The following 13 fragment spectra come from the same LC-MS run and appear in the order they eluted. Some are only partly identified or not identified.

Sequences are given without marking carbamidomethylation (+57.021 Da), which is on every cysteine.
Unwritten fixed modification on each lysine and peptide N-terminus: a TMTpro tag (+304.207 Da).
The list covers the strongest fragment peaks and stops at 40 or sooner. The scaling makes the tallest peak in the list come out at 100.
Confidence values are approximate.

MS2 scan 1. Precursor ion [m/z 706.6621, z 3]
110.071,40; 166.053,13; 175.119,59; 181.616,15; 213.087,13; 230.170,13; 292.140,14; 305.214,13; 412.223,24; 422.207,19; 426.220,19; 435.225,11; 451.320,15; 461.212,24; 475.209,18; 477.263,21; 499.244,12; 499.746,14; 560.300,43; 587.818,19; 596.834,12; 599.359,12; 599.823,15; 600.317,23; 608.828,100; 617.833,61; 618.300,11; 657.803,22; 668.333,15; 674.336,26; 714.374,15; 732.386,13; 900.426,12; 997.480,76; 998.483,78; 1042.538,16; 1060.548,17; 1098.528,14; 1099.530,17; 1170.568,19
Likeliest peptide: GDT(ph)PGHATPGHGGATSSAR
Reliability: very strong
Also possible: none
Modifications: phosphorylation on T3; Molecular formula: C77[13C]7H134N27[15N]2O33P; Theoretical neutral mass: 2116.9612 Da; Backbone bonds with an ion: 7 of 18; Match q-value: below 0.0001; Organism: Homo sapiens
Explained peaks: 998.483 y(11) isotope; 997.480 y(11); 175.119 y(1); 560.300 b(3)-H3PO4; 110.071 imm. H; 477.263 b(2); 426.220 b(6)-H3PO4++; 422.207 y(9)++; 475.209 b(6)++; 1099.530 y(12) isotope; 714.374 b(5)-H3PO4; 499.746 y(11)++ isotope; 1098.528 y(12); 292.140 int PGH; 305.214 tag ion; 900.426 y(10); 499.244 y(11)++

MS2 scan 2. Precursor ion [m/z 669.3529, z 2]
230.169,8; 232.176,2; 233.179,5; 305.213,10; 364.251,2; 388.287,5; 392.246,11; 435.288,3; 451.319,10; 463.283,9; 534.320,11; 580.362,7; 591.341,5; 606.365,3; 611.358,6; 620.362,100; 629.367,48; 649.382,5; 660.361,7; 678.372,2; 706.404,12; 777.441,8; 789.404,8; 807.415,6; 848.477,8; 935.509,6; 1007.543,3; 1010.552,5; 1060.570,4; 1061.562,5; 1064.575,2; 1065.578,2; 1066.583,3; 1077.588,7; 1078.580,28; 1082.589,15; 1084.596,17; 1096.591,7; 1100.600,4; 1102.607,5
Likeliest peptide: SAAGS(ph)EK
Reliability: very strong
Also possible: none
Modifications: phosphorylation on S5; Molecular formula: C41[13C]14H95N10[15N]4O21P; Theoretical neutral mass: 1336.6885 Da; Backbone bonds with an ion: 6 of 6; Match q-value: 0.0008; Organism: Homo sapiens
Explained peaks: 620.362 parent-H3PO4++; 706.404 y(4)-H3PO4; 534.320 b(3); 392.246 b(1); 451.319 y(1); 305.213 tag ion; 463.283 b(2); 777.441 y(5)-H3PO4; 789.404 b(6)-H3PO4; 848.477 y(6)-H3PO4; 660.361 b(5)-H3PO4; 580.362 y(2); 649.382 y(3)-H3PO4; 591.341 b(4); 435.288 a(2); 364.251 a(1)

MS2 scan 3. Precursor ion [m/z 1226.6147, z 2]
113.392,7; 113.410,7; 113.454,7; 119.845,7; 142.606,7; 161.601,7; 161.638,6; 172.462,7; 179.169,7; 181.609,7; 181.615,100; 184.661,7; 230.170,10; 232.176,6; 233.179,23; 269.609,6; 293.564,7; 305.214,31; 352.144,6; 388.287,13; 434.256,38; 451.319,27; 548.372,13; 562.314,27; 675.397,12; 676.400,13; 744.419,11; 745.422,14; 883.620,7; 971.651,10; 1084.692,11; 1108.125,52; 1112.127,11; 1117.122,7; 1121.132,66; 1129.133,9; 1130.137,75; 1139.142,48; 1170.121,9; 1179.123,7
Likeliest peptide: EQLS(ph)TS(ph)EENSKK
Reliability: weak
Also possible: EQLS(ph)T(ph)SEENSKK (very weak); EQLST(ph)S(ph)EENSKK (very weak); EQLS(ph)TSEENS(ph)KK (very weak)
Organism: Bos taurus
Explained peaks for the leading candidate: 434.256 b(1); 305.214 tag ion; 451.319 y(1); 562.314 b(2); 675.397 b(3); 1084.692 y(4); 744.419 b(4)-H3PO4; 883.620 y(2)

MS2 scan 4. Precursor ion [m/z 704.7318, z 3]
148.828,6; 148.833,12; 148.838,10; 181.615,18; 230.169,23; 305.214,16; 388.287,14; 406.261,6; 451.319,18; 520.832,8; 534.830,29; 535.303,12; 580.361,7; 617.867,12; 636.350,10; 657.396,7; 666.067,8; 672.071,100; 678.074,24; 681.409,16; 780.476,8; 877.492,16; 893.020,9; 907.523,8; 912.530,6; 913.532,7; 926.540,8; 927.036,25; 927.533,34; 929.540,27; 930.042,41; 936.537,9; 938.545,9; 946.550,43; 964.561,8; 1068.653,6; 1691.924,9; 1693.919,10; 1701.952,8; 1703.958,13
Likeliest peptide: TETKPS(ph)VTEK
Reliability: very strong
Also possible: none
Modifications: phosphorylation on S6; Molecular formula: C71[13C]21H158N15[15N]6O31P; Theoretical neutral mass: 2111.1697 Da; Backbone bonds with an ion: 8 of 9; Organism: Homo sapiens
Explained peaks: 672.071 parent-H3PO4+++; 946.550 y(6)-H3PO4; 534.830 b(4)++; 451.319 y(1); 305.214 tag ion; 681.409 y(3); 535.303 b(2); 617.867 b(6)-H3PO4++; 636.350 b(3); 780.476 y(4); 580.361 y(2); 1068.653 b(4); 406.261 b(1)

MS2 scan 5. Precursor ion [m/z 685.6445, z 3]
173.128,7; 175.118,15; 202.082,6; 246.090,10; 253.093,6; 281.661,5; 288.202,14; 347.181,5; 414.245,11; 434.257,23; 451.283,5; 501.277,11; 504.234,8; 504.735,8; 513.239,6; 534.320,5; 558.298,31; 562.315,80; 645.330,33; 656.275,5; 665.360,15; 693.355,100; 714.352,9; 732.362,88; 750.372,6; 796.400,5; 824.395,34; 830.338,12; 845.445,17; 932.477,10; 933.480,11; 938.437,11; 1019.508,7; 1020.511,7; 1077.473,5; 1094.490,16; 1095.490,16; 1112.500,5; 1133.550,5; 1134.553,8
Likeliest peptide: EQMMNSSISSGSGS(ph)LR
Reliability: strong
Also possible: EQMMNSSISSGS(ph)GSLR (very weak)
Modifications: phosphorylation on S14; Molecular formula: C72[13C]7H137N22[15N]2O33PS2; Theoretical neutral mass: 2053.9134 Da; Backbone bonds with an ion: 10 of 15; Organism: Homo sapiens
Explained peaks for the leading candidate: 693.355 b(3); 732.362 y(8)-H3PO4; 562.315 b(2); 824.395 b(4); 645.330 y(7)-H3PO4; 558.298 y(6)-H3PO4; 434.257 b(1); 845.445 y(9)-H3PO4; 1095.490 b(7)-H2O isotope; 1094.490 b(7)-H2O; 175.118 y(1); 665.360 a(3); 288.202 y(2); 830.338 y(8); 933.480 y(10)-H3PO4 isotope; 938.437 b(5); 414.245 y(4)-H3PO4; 501.277 y(5)-H3PO4; 932.477 y(10)-H3PO4; 246.090 int MN; 1020.511 y(11)-H3PO4 isotope; 1019.508 y(11)-H3PO4; 202.082 int NS; 656.275 y(6); 1133.550 y(12)-H3PO4; 1112.500 b(7); 534.320 a(2); 796.400 a(4)

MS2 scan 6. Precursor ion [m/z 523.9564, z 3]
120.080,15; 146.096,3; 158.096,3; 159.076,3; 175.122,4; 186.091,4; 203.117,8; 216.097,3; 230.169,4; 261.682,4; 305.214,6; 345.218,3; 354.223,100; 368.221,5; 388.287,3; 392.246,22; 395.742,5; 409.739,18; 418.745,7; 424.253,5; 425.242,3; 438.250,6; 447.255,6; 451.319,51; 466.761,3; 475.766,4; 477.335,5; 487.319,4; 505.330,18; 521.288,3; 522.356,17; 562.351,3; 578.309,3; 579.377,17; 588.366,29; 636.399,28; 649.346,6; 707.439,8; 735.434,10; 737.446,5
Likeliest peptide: SLT(ph)FTGGAK
Reliability: very strong
Also possible: none
Modifications: phosphorylation on T3; Molecular formula: C55[13C]14H115N12[15N]4O22P; Theoretical neutral mass: 1568.8461 Da; Backbone bonds with an ion: 7 of 8; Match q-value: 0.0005; Organism: Homo sapiens
Explained peaks: 451.319 y(1); 588.366 b(3)-H3PO4; 636.399 y(4); 392.246 b(1); 505.330 b(2); 579.377 y(3); 522.356 y(2); 120.080 imm. F; 735.434 b(4)-H3PO4; 305.214 tag ion; 737.446 y(5); 477.335 a(2); 487.319 b(2)-H2O; 261.682 y(2)++; 562.351 y(3)-NH3; 216.097 int TGG; 159.076 int TG

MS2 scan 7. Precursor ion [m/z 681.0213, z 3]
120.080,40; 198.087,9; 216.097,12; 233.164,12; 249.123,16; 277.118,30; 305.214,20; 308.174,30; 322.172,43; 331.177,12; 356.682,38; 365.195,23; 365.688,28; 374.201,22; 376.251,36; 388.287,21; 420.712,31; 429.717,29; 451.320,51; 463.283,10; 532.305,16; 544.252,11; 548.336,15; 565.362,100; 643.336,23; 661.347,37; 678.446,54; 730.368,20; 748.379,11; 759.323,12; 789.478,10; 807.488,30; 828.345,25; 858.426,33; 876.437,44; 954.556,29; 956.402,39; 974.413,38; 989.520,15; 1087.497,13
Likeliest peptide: ASS(ph)ESQIFELNK
Reliability: very strong
Also possible: none
Modifications: phosphorylation on S3; Molecular formula: C74[13C]14H144N17[15N]4O31P; Theoretical neutral mass: 2040.0426 Da; Backbone bonds with an ion: 9 of 11; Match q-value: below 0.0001; Organism: Homo sapiens
Explained peaks: 565.362 y(2); 678.446 y(3); 451.320 y(1); 876.437 b(6)-H3PO4; 120.080 imm. F; 956.402 b(6)-H2O; 974.413 b(6); 661.347 b(4)-H3PO4; 376.251 b(1); 277.118 int FE; 807.488 y(4); 954.556 y(5); 828.345 b(5)-H2O; 305.214 tag ion; 249.123 int FE-CO; 532.305 b(3)-H3PO4; 548.336 y(2)-NH3; 989.520 b(7)-H3PO4; 1087.497 b(7); 759.323 b(4); 216.097 int SQ; 748.379 b(5)-H3PO4; 463.283 b(2); 789.478 y(4)-H2O; 198.087 int SQ-H2O

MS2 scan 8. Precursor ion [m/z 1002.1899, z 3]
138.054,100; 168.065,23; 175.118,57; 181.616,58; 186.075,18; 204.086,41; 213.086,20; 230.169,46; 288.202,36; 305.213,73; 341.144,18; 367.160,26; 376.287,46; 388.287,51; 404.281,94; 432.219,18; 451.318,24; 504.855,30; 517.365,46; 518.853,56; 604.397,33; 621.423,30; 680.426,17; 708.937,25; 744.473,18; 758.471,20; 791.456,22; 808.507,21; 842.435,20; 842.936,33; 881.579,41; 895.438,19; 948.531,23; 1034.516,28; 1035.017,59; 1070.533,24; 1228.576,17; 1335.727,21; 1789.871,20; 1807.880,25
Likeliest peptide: VLSKPPEGVVSEVEM(ox)LSS(ph)QER
Reliability: weak
Also possible: VLSKPPEGVVSEVEM(ox)LS(ph)SQER (very weak); VLSKPPEGVVS(ph)EVEM(ox)LSSQER (very weak)
Organism: Homo sapiens
Explained peaks for the leading candidate: 404.281 b(1); 305.213 tag ion; 175.118 y(1); 518.853 b(4)++; 517.365 b(2); 376.287 a(1); 604.397 b(3); 708.937 b(8)++; 758.471 b(9)++; 432.219 y(3); 680.426 b(7)++

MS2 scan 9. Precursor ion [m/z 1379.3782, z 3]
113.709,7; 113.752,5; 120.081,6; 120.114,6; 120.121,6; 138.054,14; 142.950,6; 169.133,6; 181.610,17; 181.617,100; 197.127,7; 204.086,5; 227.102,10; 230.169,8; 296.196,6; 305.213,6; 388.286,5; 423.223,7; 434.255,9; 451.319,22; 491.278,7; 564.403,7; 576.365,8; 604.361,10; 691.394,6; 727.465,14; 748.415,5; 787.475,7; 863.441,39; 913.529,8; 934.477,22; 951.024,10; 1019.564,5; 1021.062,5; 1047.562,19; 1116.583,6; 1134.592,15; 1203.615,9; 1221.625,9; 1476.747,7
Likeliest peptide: EGLSGDALSSPSAPEPVVGT(ph)PDDKLDADYIK
Reliability: very strong
Also possible: none
Modifications: phosphorylation on T20; Molecular formula: C160[13C]21H291N36[15N]6O64P; Theoretical neutral mass: 4135.1072 Da; Backbone bonds with an ion: 17 of 30; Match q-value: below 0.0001; Organism: Homo sapiens
Explained peaks: 863.441 b(6); 934.477 b(7); 451.319 y(1); 1047.562 b(8); 1134.592 b(9); 727.465 y(3); 604.361 b(3); 951.024 y(11)++; 227.102 int PE; 1221.625 b(10); 1203.615 b(10)-H2O; 434.255 b(1); 576.365 a(3); 913.529 y(5); 197.127 int PV; 1476.747 b(13); 423.223 int PEPV; 564.403 y(2); 787.475 y(8)++; 491.278 b(2); 305.213 tag ion; 1116.583 b(9)-H2O; 691.394 b(4); 169.133 int PV-CO; 296.196 int PVV; 748.415 b(5); 1021.062 y(13)-H3PO4++; 1019.564 a(8)

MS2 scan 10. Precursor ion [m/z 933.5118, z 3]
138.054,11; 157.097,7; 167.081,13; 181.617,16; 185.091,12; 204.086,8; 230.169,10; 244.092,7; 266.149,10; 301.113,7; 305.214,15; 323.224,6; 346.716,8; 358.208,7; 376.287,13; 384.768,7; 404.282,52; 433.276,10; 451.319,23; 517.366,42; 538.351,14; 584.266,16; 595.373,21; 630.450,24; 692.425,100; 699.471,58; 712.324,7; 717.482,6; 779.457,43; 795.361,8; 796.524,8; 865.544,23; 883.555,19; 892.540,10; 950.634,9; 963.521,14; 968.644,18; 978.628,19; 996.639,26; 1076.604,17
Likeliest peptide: VLLS(ph)PSIPSVGQDQTLSPGSK
Reliability: strong
Also possible: VLLSPS(ph)IPSVGQDQTLSPGSK (very weak)
Modifications: phosphorylation on S4; Molecular formula: C108[13C]14H207N26[15N]4O41P; Theoretical neutral mass: 2797.5124 Da; Backbone bonds with an ion: 9 of 20; Organism: Homo sapiens
Explained peaks for the leading candidate: 692.425 y(4); 699.471 b(4)-H3PO4; 404.282 b(1); 779.457 y(5); 517.366 b(2); 996.639 b(7)-H3PO4; 630.450 b(3); 451.319 y(1); 595.373 y(3); 883.555 b(6)-H3PO4; 1076.604 b(7)-H2O; 584.266 int PSVGQD; 305.214 tag ion; 963.521 b(6)-H2O; 538.351 y(2); 376.287 a(1); 167.081 int PS-H2O; 185.091 int PS; 892.540 y(6); 346.716 y(4)++; 796.524 b(5)-H3PO4; 301.113 int GQD; 244.092 int QD; 157.097 int VG

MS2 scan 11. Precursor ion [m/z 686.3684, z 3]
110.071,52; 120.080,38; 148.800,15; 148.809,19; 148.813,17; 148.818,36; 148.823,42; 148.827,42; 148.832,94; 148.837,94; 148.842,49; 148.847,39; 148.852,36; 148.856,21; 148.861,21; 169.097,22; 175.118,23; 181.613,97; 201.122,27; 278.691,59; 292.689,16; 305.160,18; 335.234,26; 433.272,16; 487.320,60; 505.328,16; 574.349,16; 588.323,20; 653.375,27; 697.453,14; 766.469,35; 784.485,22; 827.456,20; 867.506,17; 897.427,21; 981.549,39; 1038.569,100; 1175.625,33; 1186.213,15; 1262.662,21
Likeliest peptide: LS(ph)PISHGNTIALFFR
Reliability: very strong
Also possible: none
Modifications: phosphorylation on S2; Molecular formula: C86[13C]7H147N22[15N]2O26P; Theoretical neutral mass: 2056.0832 Da; Backbone bonds with an ion: 7 of 14; Organism: Homo sapiens
Explained peaks: 1038.569 y(9); 487.320 b(2)-H3PO4; 110.071 imm. H; 981.549 y(8); 120.080 imm. F; 1175.625 y(10); 653.375 y(5); 175.118 y(1); 784.485 b(5)-H3PO4; 1262.662 y(11); 588.323 y(10)++; 305.160 y(2)-NH3; 867.506 y(7); 697.453 b(4)-H3PO4

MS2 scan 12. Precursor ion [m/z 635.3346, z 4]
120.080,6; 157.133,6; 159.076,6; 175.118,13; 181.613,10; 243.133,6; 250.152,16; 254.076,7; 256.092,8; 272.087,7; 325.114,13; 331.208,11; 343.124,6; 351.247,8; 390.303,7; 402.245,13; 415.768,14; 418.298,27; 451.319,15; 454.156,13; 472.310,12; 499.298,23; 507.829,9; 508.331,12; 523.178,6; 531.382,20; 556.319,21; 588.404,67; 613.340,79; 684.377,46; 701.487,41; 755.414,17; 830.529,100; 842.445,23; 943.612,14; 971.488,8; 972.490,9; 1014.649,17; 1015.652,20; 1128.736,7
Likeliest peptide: LLGLELALSS(ph)DAESAAGGPAGVR
Reliability: weak
Also possible: LLGLELALS(ph)SDAESAAGGPAGVR (weak)
Organism: Homo sapiens
Explained peaks for the leading candidate: 830.529 b(5); 613.340 y(7); 588.404 b(3); 684.377 y(8); 701.487 b(4); 418.298 b(1); 499.298 y(5); 842.445 y(10); 556.319 y(6); 1015.652 b(7) isotope; 531.382 b(2); 1014.649 b(7); 755.414 y(9); 250.152 y(5)++; 943.612 b(6); 175.118 y(1); 402.245 y(4); 331.208 y(3); 972.490 y(11) isotope; 971.488 y(11); 390.303 a(1); 159.076 int SA; 243.133 int LE

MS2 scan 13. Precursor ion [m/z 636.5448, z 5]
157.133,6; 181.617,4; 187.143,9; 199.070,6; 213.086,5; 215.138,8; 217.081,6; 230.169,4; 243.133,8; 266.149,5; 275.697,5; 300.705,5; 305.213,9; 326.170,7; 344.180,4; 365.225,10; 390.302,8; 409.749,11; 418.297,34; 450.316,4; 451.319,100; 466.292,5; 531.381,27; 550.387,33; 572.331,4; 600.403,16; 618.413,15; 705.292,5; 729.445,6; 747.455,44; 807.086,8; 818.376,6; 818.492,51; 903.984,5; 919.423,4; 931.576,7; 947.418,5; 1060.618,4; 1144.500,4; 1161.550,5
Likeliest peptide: ILSEALETLATEHHELEQS(ph)LVK
Reliability: moderate
Also possible: ILSEALETLAT(ph)EHHELEQSLVK (very weak); ILSEALET(ph)LATEHHELEQSLVK (very weak)
Organism: Homo sapiens
Explained peaks for the leading candidate: 451.319 y(1); 818.492 b(5); 747.455 b(4); 418.297 b(1); 550.387 y(2); 531.381 b(2); 600.403 b(3)-H2O; 618.413 b(3); 187.143 int TL-CO; 305.213 tag ion; 215.138 int TL; 390.302 a(1); 243.133 int LE; 931.576 b(6); 326.170 int LET-H2O; 199.070 int SE-H2O; 217.081 int SE; 729.445 b(4)-H2O; 903.984 y(13)-H3PO4++; 275.697 y(2)++; 1060.618 b(7); 344.180 int LET

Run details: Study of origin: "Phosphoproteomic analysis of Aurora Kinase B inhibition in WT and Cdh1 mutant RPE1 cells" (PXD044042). organism=Homo sapiens. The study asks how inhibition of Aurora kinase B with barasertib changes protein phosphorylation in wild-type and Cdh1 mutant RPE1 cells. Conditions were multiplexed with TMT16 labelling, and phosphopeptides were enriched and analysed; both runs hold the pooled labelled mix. Proteins were cut into peptides with trypsin. Instrument: Orbitrap Eclipse, HCD.